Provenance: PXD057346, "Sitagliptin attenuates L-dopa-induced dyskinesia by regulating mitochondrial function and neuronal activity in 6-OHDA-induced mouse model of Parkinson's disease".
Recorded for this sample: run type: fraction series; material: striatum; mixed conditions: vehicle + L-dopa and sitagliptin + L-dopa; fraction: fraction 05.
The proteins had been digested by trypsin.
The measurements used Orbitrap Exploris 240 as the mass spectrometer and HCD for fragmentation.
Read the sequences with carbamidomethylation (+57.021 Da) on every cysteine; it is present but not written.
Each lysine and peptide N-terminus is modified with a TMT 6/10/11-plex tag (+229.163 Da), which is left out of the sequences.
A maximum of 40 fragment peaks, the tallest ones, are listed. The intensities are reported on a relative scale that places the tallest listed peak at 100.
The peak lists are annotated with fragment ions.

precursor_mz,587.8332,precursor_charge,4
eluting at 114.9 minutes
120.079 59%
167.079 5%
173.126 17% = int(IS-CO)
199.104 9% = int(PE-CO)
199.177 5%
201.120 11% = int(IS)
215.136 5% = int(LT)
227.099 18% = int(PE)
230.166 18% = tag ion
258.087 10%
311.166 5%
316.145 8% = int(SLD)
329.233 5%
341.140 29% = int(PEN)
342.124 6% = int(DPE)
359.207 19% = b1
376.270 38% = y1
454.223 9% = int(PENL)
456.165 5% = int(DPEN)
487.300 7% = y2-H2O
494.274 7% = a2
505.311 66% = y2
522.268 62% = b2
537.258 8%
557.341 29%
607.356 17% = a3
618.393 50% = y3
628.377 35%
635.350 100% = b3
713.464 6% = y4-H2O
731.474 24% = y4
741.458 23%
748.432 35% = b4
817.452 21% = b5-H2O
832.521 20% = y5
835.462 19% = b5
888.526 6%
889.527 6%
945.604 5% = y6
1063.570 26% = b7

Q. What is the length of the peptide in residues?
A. Peptide length = 16 residues.

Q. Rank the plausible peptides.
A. EYLISLDPENLTLLEK
Confidence: 0.99

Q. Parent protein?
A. Peroxisomal carnitine O-octanoyltransferase (Crot, Q9DC50), residues 253 to 268.

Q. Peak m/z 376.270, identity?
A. You are looking at y1 at m/z 376.270, which corresponds to the last residue (K), charge 1+.

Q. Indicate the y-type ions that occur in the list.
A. y1, y2, y3, y4, y5 and y6.